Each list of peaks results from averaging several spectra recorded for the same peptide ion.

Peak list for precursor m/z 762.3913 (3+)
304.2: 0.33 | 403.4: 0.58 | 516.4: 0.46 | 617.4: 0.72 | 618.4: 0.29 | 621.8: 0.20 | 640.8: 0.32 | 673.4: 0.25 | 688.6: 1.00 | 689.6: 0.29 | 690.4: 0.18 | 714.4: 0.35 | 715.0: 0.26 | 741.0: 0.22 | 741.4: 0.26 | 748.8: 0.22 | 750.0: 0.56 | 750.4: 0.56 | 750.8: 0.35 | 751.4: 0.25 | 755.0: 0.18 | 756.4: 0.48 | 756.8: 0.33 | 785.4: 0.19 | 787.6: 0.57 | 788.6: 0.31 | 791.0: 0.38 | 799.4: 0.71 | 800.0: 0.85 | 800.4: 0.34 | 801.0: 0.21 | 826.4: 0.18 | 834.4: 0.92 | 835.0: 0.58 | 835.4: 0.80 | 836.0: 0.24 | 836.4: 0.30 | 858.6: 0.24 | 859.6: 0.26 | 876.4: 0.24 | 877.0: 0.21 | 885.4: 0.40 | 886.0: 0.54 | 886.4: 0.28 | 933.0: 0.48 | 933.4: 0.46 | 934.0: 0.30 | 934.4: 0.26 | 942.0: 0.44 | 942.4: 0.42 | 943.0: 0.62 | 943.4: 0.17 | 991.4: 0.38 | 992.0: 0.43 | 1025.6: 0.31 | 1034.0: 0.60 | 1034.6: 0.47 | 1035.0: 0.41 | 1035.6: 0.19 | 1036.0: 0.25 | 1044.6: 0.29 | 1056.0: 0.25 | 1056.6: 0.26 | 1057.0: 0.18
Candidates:
1) M(ox)APGYLNHLDLGEAVATLVER: 99%
Mods: oxidation on M1
Formula: C100H161N27O32S
Calculated monoisotopic mass: 2284.1522 Da
Intensity explained: 41%
Bond coverage: 10 of 20
Assigned peaks: y2 = 304.2 | y3 = 403.4 | y4 = 516.4 | y5 = 617.4 | y5 isotope = 618.4 | b11++ = 621.8 | y6 = 688.6 | y6 isotope = 689.6 | b13++ = 714.4 | b14-H2O++ = 741.0 | b14++ = 750.0 | precursor-H2O+++ = 756.8 | y7 = 787.6 | y7 isotope = 788.6 | b15++ = 799.4 | b16++ = 835.0 | y8 = 858.6 | b17++ = 885.4 | b18++ = 942.0 | b19++ = 992.0 | y19++ = 1034.0 | y10 = 1044.6 | b20++ = 1056.0

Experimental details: Sample organism: Danio rerio. Spectra were acquired by CID fragmentation. Fragment tolerance: 0.5 m/z.